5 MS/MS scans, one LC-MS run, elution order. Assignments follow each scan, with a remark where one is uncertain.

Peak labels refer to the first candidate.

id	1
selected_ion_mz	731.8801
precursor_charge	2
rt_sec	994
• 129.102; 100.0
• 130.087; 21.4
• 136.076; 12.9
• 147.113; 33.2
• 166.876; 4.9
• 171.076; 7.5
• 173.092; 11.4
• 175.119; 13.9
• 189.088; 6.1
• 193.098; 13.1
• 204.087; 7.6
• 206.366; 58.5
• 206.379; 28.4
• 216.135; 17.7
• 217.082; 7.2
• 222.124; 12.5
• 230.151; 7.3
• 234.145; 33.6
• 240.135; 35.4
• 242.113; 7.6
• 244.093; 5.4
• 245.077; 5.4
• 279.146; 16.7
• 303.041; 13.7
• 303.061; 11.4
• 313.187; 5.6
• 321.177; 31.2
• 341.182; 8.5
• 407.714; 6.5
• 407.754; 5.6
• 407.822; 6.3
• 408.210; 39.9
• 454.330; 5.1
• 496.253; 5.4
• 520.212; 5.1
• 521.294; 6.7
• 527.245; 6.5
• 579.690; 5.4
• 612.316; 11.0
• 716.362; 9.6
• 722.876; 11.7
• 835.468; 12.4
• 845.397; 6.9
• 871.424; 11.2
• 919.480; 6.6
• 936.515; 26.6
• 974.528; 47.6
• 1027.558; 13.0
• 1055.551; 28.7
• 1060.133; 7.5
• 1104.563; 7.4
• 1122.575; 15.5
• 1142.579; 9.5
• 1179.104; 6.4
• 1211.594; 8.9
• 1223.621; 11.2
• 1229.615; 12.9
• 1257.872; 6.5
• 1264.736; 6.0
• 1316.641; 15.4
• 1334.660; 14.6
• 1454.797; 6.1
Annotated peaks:
129.102  y(1)-H2O
408.210  y(4)
240.135  b(2)
234.145  y(2)
147.113  y(1)
321.177  y(3)
1055.551  b(10)
936.515  y(9)
130.087  y(1)-NH3
216.135  y(2)-H2O
1122.575  y(11)
1316.641  b(13)
1027.558  a(10)
1229.615  b(12)
222.124  b(2)-H2O
835.468  y(8)
722.876  parent-H2O^2+
871.424  b(8)
1223.621  y(12)
612.316  y(12)^2+
1142.579  b(11)
1211.594  b(12)-H2O
341.182  b(3)
171.076  int TS-H2O
1104.563  y(11)-H2O
230.151  int KT
521.294  y(5)
919.480  y(9)-NH3
527.245  b(5)
189.088  int TS
313.187  a(3)
Match: (pyro)-QKTGETSRALSSSK
Posterior probability: 99%
Modifications: cyclisation to pyroglutamate on the N-terminus; Matched intensity: 61%; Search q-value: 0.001; Protein: Activated RNA polymerase II transcriptional coactivator p15 (SUB1, P53999); Residues whose order the peaks leave open: Q1-K2, G4-E5, S7-R8

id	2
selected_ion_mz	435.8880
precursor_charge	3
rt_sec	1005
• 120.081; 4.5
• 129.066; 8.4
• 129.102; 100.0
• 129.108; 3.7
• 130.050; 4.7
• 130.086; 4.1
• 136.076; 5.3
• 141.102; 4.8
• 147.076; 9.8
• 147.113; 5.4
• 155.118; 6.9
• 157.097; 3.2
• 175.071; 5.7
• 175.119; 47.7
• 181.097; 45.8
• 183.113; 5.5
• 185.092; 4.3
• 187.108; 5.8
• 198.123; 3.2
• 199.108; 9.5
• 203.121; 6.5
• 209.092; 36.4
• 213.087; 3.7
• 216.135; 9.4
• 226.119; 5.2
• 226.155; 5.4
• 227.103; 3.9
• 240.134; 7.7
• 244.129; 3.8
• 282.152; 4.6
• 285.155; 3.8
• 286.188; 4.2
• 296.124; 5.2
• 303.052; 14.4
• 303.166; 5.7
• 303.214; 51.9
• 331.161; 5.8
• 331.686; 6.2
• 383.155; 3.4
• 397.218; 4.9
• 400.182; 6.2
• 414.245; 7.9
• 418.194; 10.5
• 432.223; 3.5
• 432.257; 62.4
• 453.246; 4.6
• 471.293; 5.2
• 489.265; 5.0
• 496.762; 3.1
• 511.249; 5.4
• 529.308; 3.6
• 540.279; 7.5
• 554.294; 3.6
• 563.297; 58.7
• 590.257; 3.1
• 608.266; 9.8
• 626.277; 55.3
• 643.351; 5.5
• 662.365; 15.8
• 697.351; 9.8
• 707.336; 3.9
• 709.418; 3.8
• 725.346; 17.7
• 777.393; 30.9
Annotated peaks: none made
Match: no peptide assigned

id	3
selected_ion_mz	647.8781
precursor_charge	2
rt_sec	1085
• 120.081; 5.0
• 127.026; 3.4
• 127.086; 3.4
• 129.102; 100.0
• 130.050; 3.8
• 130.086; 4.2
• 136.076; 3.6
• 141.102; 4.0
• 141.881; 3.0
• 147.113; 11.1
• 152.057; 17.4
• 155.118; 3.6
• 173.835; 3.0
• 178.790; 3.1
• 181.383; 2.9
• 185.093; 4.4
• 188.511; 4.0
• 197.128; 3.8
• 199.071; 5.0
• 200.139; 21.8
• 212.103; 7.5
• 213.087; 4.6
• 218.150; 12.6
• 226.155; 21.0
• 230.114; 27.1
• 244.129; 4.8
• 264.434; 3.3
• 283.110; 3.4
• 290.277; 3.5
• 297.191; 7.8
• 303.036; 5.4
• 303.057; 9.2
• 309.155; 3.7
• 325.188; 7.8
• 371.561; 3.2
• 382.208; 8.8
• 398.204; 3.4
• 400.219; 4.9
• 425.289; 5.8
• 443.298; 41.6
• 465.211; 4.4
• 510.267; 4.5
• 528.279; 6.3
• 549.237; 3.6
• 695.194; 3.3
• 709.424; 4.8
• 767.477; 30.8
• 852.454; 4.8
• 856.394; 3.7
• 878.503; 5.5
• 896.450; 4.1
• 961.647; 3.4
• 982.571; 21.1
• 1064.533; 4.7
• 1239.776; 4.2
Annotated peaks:
129.102  y(1)-H2O
443.298  y(4)
767.477  y(7)
200.139  y(2)-H2O
982.571  y(9)
218.150  y(2)
147.113  y(1)
382.208  b(4)-H2O
297.191  int PKA
325.188  int PNI
528.279  b(5)
425.289  y(4)-H2O
878.503  y(8)-NH3
400.219  b(4)
852.454  b(8)
510.267  b(5)-H2O
185.093  b(2)
130.086  y(1)-NH3
Match: (ac)-AAKSQPNIPKAK
Posterior probability: 99%
Modifications: acetylation on the N-terminus; Matched intensity: 60%; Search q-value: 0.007; Protein: 7-dehydrocholesterol reductase (DHCR7, Q9UBM7); Residues whose order the peaks leave open: A1-A2, P6-I8, P9-K10

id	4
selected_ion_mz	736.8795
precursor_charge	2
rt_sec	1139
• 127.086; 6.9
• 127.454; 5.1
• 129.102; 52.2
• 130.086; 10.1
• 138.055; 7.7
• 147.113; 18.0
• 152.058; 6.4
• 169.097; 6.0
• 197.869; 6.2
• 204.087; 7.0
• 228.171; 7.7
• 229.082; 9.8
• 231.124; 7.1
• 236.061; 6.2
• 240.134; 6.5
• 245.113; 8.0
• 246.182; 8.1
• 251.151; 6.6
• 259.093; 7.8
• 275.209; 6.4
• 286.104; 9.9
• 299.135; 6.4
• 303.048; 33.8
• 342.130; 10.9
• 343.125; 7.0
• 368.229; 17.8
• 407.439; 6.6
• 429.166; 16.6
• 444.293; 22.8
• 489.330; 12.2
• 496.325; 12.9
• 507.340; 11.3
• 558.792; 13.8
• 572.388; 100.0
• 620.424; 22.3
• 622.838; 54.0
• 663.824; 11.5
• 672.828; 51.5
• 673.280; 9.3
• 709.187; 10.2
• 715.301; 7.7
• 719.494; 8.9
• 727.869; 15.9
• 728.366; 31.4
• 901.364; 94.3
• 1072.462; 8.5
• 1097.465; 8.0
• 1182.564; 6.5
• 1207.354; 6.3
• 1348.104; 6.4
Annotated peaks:
572.388  y(5)
901.364  b(9)
622.838  y(12)^2+
129.102  y(1)-H2O
728.366  parent-NH3^2+
147.113  y(1)
727.869  parent-H2O^2+
663.824  b(13)^2+
130.086  y(1)-NH3
286.104  b(3)
229.082  b(2)
246.182  y(2)
1097.465  b(11)-NH3
228.171  y(2)-H2O
715.301  b(7)
343.125  b(4)
Match: (ac)-ADGGSERADGRIVK
Posterior probability: 99%
Modifications: acetylation on the N-terminus; Matched intensity: 53%; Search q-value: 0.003; Protein: 26S proteasome non-ATPase regulatory subunit 12 (PSMD12, O00232); Residues whose order the peaks leave open: A1-D2, S5-R7, A8-D9, G10-I12

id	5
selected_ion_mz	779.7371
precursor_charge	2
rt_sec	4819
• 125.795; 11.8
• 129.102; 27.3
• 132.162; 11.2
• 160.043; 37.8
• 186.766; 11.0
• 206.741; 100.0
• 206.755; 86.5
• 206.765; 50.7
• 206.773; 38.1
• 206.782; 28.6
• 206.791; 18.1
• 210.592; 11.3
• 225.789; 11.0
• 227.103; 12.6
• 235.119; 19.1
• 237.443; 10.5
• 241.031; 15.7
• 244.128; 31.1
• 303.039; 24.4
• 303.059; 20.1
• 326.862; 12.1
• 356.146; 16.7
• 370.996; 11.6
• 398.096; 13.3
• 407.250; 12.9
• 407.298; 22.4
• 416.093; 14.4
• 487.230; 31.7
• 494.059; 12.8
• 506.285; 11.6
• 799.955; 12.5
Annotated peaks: none made
Match: no reliable match

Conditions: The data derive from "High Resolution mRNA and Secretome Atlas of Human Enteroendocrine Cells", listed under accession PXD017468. Taxonomy: Homo sapiens. Recorded for this sample: material: organoid conditioned medium; treatment: forskolin; dose: 10 µM; time: 24 h secretion after 5 days differentiation; extract: 10 kDa filtrate, endogenous peptides. Proteins were digested with trypsin. These are HCD spectra acquired on Q Exactive HF.